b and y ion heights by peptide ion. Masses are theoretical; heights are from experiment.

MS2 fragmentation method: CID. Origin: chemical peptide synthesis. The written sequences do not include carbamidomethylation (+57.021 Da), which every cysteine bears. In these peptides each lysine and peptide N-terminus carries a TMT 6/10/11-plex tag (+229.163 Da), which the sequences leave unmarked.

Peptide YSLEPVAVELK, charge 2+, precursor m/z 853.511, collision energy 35
376.276	24	y1
393.234	13	b1
444.292	1	y6++
480.266	19	b2
489.360	25	y2
593.350	22	b3
618.402	20	y3
657.398	1	y10++
717.471	15	y4
722.392	100	b4
788.508	24	y5
819.445	8	b5
887.576	4	y6
918.513	13	b6
984.629	100	y7
989.551	14	b7
1088.619	14	b8
1113.672	18	y8
1217.661	17	b9
1226.756	8	y9
1313.788	17	y10
1330.746	12	b10

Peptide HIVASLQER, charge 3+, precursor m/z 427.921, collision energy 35
175.119	6	y1
240.660	14	b2++
273.156	5	y4++
290.194	86	b3++
304.162	6	y2
316.672	6	y5++
325.713	57	b4++
352.190	13	y6++
367.229	42	b1
369.229	19	b5++
401.725	15	y7++
432.220	6	y3
458.267	2	y8++
480.313	74	b2
489.800	5	b7++
545.304	17	y4
554.322	5	b8++
579.382	16	b3
632.336	39	y5
650.419	8	b4
703.373	100	y6
737.451	4	b5
802.442	5	y7

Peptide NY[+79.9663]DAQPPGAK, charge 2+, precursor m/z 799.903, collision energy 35
344.213	1	b1
376.276	7	y1
447.313	3	y2
504.334	5	y3
587.243	2	b2
601.387	12	y4
698.440	100	y5
702.270	40	b3
773.307	11	b4
826.498	2	y6
897.536	27	y7
901.365	88	b5
998.418	5	b6
1012.562	2	y8
1152.492	2	b8
1223.530	5	b9

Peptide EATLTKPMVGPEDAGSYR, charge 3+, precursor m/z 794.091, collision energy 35
338.182	1	y2
359.213	8	b1
399.175	1	y7++
430.250	6	b2
447.701	2	y8++
482.236	2	y4
531.298	8	b3
551.847	56	b6++
553.273	73	y5
591.266	1	y11++
600.374	4	b7++
639.793	2	y12++
644.382	7	b4
665.894	31	b8++
668.300	8	y6
715.428	40	b9++
743.939	15	b10++
745.429	11	b5
797.342	1	y7
818.422	6	y13++
856.987	11	b12++
868.946	9	y14++
894.395	9	y8
914.500	100	b13++
925.488	5	y15++
950.018	3	b14++
951.417	24	y9
976.011	8	y16++
978.529	3	b15++
1011.530	16	y17++
1022.045	6	b16++
1050.485	8	y10
1102.687	9	b6
1103.577	12	b17++
1181.526	2	y11
1278.578	25	y12
1429.849	4	b9

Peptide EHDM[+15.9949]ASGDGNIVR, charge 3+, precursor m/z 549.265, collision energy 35
175.119	3	y1
248.639	9	b2++
274.187	4	y2
306.153	56	b3++
359.213	6	b1
379.671	100	b4++
387.271	3	y3
409.212	2	y8++
415.189	48	b5++
444.730	10	y9++
458.705	16	b6++
487.216	8	b7++
496.272	25	b2
501.314	4	y4
518.248	2	y10++
558.336	31	y5
573.240	2	b9++
575.761	2	y11++
611.299	22	b3
630.262	10	b10++
673.363	18	y6
686.804	11	b11++
730.384	54	y7
736.338	4	b12++
758.334	3	b4
817.416	50	y8
829.371	2	b5
888.453	23	y9
1035.489	2	y10